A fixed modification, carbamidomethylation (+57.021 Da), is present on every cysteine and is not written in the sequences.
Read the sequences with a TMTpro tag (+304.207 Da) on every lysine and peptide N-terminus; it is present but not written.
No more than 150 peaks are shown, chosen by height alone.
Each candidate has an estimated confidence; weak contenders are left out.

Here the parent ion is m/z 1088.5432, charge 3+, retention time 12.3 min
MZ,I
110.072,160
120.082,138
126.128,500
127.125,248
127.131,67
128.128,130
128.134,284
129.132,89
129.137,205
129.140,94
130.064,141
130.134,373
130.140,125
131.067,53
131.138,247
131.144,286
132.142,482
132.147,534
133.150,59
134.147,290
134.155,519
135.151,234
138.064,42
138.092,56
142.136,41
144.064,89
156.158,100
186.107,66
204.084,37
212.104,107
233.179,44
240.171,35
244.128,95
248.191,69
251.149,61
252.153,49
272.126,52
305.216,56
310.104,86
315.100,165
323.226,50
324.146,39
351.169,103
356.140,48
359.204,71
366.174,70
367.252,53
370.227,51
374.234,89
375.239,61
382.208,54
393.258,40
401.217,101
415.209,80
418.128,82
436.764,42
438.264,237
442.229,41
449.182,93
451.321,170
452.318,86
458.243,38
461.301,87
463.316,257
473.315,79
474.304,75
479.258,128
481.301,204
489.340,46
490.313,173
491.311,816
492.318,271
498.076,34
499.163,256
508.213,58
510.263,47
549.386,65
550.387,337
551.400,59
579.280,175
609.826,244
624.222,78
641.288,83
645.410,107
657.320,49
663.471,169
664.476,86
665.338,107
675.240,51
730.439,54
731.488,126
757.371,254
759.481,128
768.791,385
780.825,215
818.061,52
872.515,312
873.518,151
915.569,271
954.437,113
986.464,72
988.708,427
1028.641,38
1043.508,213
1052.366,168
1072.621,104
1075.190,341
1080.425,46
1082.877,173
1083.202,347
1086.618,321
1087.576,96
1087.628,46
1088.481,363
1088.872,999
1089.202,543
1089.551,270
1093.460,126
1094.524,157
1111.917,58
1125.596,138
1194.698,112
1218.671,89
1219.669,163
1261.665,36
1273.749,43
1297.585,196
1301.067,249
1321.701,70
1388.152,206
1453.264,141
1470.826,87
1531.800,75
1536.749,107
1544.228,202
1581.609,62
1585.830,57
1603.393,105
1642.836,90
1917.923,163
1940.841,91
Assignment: SVPGLNVDMEEEEEEEDIDHLVK
Posterior probability: 0.90
Chemical formula: C127[13C]14H225N29[15N]4O52S
Bonds covered: 9 of 22
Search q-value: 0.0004
Protein match: Synaptotagmin-like protein 4 (SYTL4, Q96C24)
Taxon: Homo sapiens
Measured neutral mass: 3262.608 Da
Stretches of unproven order: S1-V2, P3-N6, V7-D8, M9-E10, E11-D17, D19-H20
Matched peaks: 110.072 is H immonium | 126.128 is reporter ion | 127.125 is reporter ion | 127.131 is reporter ion | 128.128 is reporter ion | 128.134 is reporter ion | 129.132 is reporter ion | 129.137 is reporter ion | 129.140 is reporter ion | 130.134 is reporter ion | 130.140 is reporter ion | 131.138 is reporter ion | 131.144 is reporter ion | 132.142 is reporter ion | 132.147 is reporter ion | 133.150 is reporter ion | 134.147 is reporter ion | 134.155 is reporter ion | 135.151 is reporter ion | 305.216 is intact tag | 366.174 is IDH internal | 382.208 is PGLN internal | 442.229 is LNVD internal | 451.321 is y1 | 463.316 is a2 | 479.258 is IDHL internal | 491.311 is b2 | 492.318 is b2+i | 550.387 is y2 | 663.471 is y3 | 664.476 is y3+i | 872.515 is b6 | 873.518 is b6+i | 915.569 is y5 | 1028.641 is y6 | 1082.877 is precursor-NH3^3 | 1086.618 is b8 | 1087.628 is b8+i | 1301.067 is b20^2 | 1642.836 is y11-NH3 | 1917.923 is y13

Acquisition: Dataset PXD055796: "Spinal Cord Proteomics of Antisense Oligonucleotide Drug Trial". Taxon: Homo sapiens. Conditions of this sample: run type: fraction series; material: spinal cord tissue; extract: high-pH reversed-phase peptide fraction; fraction: 49. Proteins were subjected to digestion with trypsin. Recorded with HCD fragmentation (instrument: Orbitrap Astral).